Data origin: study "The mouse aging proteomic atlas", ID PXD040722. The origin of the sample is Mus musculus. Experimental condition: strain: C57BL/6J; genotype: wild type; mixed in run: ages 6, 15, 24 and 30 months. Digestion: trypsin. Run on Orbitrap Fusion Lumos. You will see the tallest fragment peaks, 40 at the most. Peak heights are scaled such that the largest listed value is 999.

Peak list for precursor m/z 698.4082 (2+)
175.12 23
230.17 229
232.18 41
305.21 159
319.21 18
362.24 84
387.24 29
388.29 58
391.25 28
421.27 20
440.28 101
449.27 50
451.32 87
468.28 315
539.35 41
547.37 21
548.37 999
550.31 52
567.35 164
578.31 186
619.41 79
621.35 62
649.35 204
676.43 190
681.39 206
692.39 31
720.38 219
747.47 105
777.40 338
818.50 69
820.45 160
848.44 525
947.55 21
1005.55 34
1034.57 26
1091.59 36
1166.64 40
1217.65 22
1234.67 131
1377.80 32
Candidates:
1. [+304.2071]-GSEAAGAPK[+304.2071]	firm, 99%
Elemental formula: C48[13C]14H104N12[15N]4O19; Calculated monoisotopic mass: 1394.8015 Da; Explained intensity: 70%; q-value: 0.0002; Protein match: Surfeit locus protein 6 (Surf6, P70279); Protein positions: 37-45
Fragment annotation: intact tag (305.21); b1+ (362.24); a2+ (421.27); b2+ (449.27); y1+ (451.32); y2+ (548.37); a3+ (550.31); b3+ (578.31); y3+ (619.41); a4+ (621.35); b4+ (649.35); y4+ (676.43); a5+ (692.39); b5+ (720.38); y5+ (747.47); b6+ (777.40); y6+ (818.50); a7+ (820.45); b7+ (848.44); y7+ (947.55); y8+ (1034.57)